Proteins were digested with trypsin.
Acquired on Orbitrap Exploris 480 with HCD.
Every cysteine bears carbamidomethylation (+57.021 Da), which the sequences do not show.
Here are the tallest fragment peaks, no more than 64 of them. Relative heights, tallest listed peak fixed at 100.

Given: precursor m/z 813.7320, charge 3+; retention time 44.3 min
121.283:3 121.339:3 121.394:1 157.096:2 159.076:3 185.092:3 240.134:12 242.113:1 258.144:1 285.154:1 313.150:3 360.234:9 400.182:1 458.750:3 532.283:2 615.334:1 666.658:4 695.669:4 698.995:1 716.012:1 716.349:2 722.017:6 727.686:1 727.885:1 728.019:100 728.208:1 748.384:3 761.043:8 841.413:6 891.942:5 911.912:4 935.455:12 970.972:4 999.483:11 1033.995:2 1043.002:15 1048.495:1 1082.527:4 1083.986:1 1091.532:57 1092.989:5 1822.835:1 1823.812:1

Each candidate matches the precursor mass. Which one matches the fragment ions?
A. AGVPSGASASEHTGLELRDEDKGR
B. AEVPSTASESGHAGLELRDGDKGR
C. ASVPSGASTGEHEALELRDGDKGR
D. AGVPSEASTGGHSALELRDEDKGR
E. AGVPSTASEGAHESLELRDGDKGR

ASVPSGASTGEHEALELRDGDKGR (C).

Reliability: 0.99
Assigned peaks: 157.096 is int(PS-CO), 159.076 is b2, 185.092 is int(PS), 240.134 is b3-H2O, 242.113 is int(PSG), 258.144 is b3, 313.150 is int(PSGA), 360.234 is y3, 400.182 is int(PSGAS), 458.750 is y8²⁺, 532.283 is y5, 615.334 is y11²⁺, 728.019 is y21³⁺, 748.384 is y13²⁺, 761.043 is y22³⁺, 841.413 is y15²⁺, 891.942 is y16²⁺, 935.455 is y17²⁺, 970.972 is y18²⁺, 999.483 is y19²⁺, 1033.995 is y20-H2O²⁺, 1043.002 is y20²⁺, 1082.527 is y21-H2O²⁺, 1091.532 is y21²⁺